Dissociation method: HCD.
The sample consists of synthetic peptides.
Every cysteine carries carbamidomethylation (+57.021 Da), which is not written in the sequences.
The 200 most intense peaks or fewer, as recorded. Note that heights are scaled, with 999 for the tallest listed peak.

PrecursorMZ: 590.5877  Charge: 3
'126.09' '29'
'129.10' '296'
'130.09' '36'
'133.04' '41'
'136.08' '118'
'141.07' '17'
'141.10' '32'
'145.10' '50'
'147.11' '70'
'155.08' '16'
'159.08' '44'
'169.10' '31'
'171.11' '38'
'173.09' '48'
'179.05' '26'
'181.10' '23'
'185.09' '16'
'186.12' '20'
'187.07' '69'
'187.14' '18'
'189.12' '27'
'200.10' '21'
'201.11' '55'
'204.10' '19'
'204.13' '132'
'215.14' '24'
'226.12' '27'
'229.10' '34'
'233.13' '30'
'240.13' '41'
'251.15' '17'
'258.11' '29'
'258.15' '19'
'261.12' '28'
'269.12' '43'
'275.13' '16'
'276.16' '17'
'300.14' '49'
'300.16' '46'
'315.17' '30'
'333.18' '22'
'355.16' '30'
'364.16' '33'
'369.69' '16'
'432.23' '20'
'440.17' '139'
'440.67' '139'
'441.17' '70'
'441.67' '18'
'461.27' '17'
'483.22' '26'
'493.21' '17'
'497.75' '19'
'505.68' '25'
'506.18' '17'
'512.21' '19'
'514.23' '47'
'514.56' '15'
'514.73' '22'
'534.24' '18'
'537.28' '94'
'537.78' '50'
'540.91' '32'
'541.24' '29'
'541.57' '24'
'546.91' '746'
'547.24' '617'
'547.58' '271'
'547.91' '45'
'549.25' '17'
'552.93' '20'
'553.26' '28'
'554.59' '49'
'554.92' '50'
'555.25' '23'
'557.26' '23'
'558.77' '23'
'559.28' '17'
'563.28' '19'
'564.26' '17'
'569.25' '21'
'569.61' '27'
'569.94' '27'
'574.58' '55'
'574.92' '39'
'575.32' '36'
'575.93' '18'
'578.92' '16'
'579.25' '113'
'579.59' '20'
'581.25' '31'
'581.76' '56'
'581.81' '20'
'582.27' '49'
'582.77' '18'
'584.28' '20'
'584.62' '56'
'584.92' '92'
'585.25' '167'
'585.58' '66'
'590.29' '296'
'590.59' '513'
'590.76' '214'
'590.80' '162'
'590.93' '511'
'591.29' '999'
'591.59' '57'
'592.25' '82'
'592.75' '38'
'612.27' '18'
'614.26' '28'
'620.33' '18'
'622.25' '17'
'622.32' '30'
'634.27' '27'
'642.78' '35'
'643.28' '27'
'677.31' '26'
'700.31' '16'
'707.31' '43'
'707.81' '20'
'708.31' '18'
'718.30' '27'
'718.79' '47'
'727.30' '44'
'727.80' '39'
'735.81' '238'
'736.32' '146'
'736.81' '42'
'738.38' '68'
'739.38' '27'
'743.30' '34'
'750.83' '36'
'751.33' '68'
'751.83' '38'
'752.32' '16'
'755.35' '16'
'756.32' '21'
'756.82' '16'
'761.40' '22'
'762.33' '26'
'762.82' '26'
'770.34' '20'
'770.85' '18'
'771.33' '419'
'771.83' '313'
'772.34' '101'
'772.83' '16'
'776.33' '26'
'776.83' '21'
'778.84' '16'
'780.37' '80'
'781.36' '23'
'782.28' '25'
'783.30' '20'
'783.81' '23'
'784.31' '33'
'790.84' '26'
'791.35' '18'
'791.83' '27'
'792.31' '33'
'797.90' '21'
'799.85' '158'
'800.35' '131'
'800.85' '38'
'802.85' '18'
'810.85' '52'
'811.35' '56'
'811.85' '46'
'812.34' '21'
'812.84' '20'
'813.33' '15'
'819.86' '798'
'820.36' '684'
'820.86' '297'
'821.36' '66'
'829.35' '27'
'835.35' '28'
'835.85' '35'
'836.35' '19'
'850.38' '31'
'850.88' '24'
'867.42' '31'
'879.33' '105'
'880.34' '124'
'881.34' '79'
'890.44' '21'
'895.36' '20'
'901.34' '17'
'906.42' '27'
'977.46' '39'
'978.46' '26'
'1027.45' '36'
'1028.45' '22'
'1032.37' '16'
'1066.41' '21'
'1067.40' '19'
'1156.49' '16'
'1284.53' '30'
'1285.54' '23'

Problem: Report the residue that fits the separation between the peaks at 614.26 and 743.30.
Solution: Gap: 129.04 | Match: glutamate (E) | Residue mass: 129.04

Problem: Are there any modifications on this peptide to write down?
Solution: No, none.

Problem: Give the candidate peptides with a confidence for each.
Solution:
- MPAGEQECEYNKEGK (99%)

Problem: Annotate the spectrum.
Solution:
129.10  y1-H2O
130.09  y1-NH3
133.04  imm(C(cam))
136.08  imm(Y)
147.11  y1
186.12  y2-H2O
201.11  a2
204.13  y2
226.12  internal PAG
229.10  b2
258.11  internal AGE
300.14  b3
315.17  y3-H2O
333.18  y3
355.16  internal PAGE
369.69  y6++
461.27  y4
483.22  internal PAGEQ
514.23  y8++
514.56  y13+++
514.73  y8++ isotope
546.91  y14+++
547.24  y14+++ isotope
547.58  y14+++ 2nd isotope
547.91  y14+++ 3rd isotope
575.32  y5
590.59  precursor+++
590.93  precursor+++ isotope
612.27  internal PAGEQE
614.26  b6
634.27  y10-NH3++
642.78  y10++
643.28  y10++ isotope
707.31  y11++
707.81  y11++ isotope
708.31  y11++ 2nd isotope
727.30  y12-NH3++
727.80  y12-NH3++ isotope
735.81  y12++
736.32  y12++ isotope
738.38  y6
739.38  y6 isotope
743.30  b7
762.33  y13-H2O++
771.33  y13++
771.83  y13++ isotope
772.34  y13++ 2nd isotope
783.81  b13++
784.31  b13++ isotope
810.85  y14-H2O++
819.86  y14++
820.36  y14++ isotope
820.86  y14++ 2nd isotope
821.36  y14++ 3rd isotope
867.42  y7
1027.45  y8
1028.45  y8 isotope
1032.37  b9
1156.49  y9